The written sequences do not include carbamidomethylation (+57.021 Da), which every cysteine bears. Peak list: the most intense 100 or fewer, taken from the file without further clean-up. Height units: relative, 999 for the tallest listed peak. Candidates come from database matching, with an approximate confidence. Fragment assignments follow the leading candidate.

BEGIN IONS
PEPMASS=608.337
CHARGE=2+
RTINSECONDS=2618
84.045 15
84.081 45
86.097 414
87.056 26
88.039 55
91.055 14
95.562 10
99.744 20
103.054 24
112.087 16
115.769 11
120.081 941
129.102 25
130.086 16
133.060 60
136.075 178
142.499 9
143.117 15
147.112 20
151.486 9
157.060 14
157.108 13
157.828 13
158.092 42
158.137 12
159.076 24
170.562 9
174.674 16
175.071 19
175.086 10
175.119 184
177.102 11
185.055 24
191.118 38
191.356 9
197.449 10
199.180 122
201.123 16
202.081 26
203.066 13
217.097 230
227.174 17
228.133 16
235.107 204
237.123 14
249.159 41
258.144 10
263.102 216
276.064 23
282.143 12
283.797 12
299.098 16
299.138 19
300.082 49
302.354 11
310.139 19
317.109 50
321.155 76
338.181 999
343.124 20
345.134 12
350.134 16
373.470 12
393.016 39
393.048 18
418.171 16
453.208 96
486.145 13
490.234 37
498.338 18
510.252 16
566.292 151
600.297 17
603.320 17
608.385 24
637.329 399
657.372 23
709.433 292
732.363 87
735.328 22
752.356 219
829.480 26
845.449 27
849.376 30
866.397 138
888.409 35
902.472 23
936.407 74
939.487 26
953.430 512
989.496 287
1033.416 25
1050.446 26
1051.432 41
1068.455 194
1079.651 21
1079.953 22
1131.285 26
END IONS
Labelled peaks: 84.05 = imm E-H2O | 86.10 = imm L/I | 87.06 = imm N | 112.09 = imm R-NH3 | 157.11 = y(1)-H2O | 158.09 = y(1)-NH3 | 175.12 = y(1) | 199.18 = a(2) | 227.17 = b(2) | 490.23 = y(4) | 603.32 = y(5) | 732.36 = y(6) | 845.45 = y(7) | 902.47 = y(8) | 989.50 = y(9)
Leading candidate: LISGIEISNNR, probability 99%
Mods: none; Elemental formula: C51H90N16O18; Matched intensity: 17%; Cleavages seen: 7 of 10; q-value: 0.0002; From protein: Putative talin (A0A3Q0KS78); Position in protein: 588-598; Observed mass: 1214.659 Da
Likely co-fragmented peptide: FDSNDALDYR (2+, m/z 608.27): 263.10 = b(2) | 338.18 = y(2) | 350.13 = b(3) | 453.21 = y(3) | 566.29 = y(4) | 637.33 = y(5) | 752.36 = y(6) | 866.40 = y(7) | 953.43 = y(8) | 1068.46 = y(9)

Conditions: Sample source (organism): Schistosoma mansoni. Conditions of this sample: material: esophageal fragment of adult worm; time: adult, 45 days after mouse infection. The enzyme used for digestion was trypsin. Measured on Q Exactive HF.